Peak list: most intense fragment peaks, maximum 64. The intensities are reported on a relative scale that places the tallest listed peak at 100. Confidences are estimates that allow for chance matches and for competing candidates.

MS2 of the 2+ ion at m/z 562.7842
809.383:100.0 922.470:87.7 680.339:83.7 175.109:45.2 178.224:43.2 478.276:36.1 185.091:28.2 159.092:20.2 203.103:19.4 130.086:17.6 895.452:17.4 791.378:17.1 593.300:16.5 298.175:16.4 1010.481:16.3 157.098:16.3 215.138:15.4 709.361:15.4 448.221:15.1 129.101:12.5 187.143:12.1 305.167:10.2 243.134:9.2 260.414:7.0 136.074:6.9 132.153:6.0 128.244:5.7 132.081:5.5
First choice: TTLESDGVFR - very strong, 99%
Modifications: none | Chemical formula: C48H77N13O18 | Monoisotopic mass: 1123.5510 Da | Precursor error: +2.6 ppm | Intensity explained: 73% | Bonds covered: 5 of 9 | Observed mass: 1123.554 Da | Stretches of unproven order: G7-R10
Annotated peaks:
| m/z | ion |
|---|---|
| 129.101 | int(GV-CO) |
| 157.098 | int(GV) |
| 175.109 | a2 |
| 185.091 | b2-H2O |
| 187.143 | int(TL-CO) |
| 203.103 | b2 |
| 215.138 | int(TL) |
| 243.134 | int(LE) |
| 298.175 | b3-H2O |
| 478.276 | y4 |
| 593.300 | y5 |
| 680.339 | y6 |
| 791.378 | y7-H2O |
| 809.383 | y7 |
| 922.470 | y8 |

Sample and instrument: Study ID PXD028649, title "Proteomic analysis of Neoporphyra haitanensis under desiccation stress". The sample was taken from Pyropia haitanensis. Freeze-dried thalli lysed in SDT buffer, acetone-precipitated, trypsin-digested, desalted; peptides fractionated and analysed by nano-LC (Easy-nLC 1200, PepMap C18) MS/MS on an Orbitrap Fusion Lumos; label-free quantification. Experimental condition: material: thalli; treatment: hydrated (control). The digesting enzyme was trypsin. The mass spectrometer used was Orbitrap Fusion Lumos, with HCD as the fragmentation method.